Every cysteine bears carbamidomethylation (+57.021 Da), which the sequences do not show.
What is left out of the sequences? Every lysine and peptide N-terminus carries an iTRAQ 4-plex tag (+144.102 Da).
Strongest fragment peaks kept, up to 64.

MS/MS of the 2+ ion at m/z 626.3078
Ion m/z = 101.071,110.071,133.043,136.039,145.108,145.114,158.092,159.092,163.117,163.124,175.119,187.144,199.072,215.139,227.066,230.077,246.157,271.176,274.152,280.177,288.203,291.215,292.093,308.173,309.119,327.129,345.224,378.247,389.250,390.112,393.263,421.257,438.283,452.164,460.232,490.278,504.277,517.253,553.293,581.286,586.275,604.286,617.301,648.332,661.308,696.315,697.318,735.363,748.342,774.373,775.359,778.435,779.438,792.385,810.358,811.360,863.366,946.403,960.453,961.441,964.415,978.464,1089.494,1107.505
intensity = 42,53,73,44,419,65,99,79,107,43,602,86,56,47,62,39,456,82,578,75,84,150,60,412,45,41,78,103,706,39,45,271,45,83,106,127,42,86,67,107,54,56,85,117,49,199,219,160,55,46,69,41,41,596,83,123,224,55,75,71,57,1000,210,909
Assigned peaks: y1 +R (175.119) | y2 +L (288.203) | y3 +T (389.250) | y4 +D (504.277) | y6 +GS (648.332) | y7 +S (735.363) | y8 +G (792.385) | y9 +W (978.464) | b1 +E (274.152) | b2 +W (460.232) | b3 +G (517.253) | b4 +S (604.286) | b5 +G (661.308) | b6 +S (748.342) | b7 +D (863.366) | b8 +T (964.415) | y1-NH3 (158.092) | y2-NH3 (271.176) | y8-H2O (774.373) | y8-NH3 (775.359) | y9-H2O (960.453) | y9-NH3 (961.441) | b4-H2O (586.275) | b8-H2O (946.403) | a1 (246.157) | parent-H2O(2+) (617.301) | int. TL-CO (187.144) | int. TL (215.139) | imm W (159.092) | intact tag (145.108)
Rank 1: EWGSGSDTLR, probability 99%
Modified residues: only the fixed ones | Monoisotopic mass: 1250.6013 Da | Share of listed intensity explained: 60% | Protein: Sarcoplasmic/endoplasmic reticulum calcium ATPase 2 (Atp2a2, O55143)

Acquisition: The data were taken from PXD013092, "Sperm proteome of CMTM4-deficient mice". The biological source of the sample is Mus musculus. The sample: material: sperm; itraq mix: Cmtm4 knockout and wild type. Digested with trypsin. Recorded on Q Exactive.